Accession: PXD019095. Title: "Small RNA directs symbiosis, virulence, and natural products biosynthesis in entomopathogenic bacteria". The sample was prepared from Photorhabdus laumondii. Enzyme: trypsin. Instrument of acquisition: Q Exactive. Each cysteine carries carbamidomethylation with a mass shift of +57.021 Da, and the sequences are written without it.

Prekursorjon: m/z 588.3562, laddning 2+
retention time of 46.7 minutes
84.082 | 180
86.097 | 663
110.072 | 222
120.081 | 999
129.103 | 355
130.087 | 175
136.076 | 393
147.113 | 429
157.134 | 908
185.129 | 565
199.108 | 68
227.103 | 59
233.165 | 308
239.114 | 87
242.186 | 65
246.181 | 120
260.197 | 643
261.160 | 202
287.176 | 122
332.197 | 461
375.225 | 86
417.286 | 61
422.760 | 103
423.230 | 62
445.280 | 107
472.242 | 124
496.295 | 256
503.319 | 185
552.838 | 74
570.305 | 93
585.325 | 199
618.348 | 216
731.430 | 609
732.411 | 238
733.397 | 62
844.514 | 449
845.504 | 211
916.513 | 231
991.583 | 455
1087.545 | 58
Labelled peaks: 147.113 is y1 +K, 260.197 is y2 +L, 375.225 is y3 +D, 503.319 is y4 +K, 618.348 is y5 +D, 731.430 is y6 +L, 844.514 is y7 +L, 422.760 is y7(2+), 991.583 is y8 +F, 496.295 is y8(2+), 552.838 is y9(2+) +L, 185.129 is b2 +AL, 332.197 is b3 +F, 445.280 is b4 +L, 916.513 is b8, 129.103 is y1-H2O, 130.087 is y1-NH3, 242.186 is y2-H2O, 157.134 is a2, 417.286 is a4, 233.165 is int LF-CO, 261.160 is int LF, 472.242 is int LDKD, 84.082 is immonium K-NH3, 86.097 is immonium L/I, 120.081 is immonium F, 845.504 is y7 iso1
Potential peptides:
  ALFLLDKDLK 99%
Molecular formula: C56H94N12O15; Calculated mass: 1174.6962 Da; Error: +1.4 ppm; Matched intensity: 84%; Bond coverage: 9 of 9; Source protein: Ferritin (ftnA, A0A6L9JW57); Residues: 150-159; Protein's organism: Photorhabdus laumondii; Neutral mass: 1174.698 Da; Stretches of unproven order: none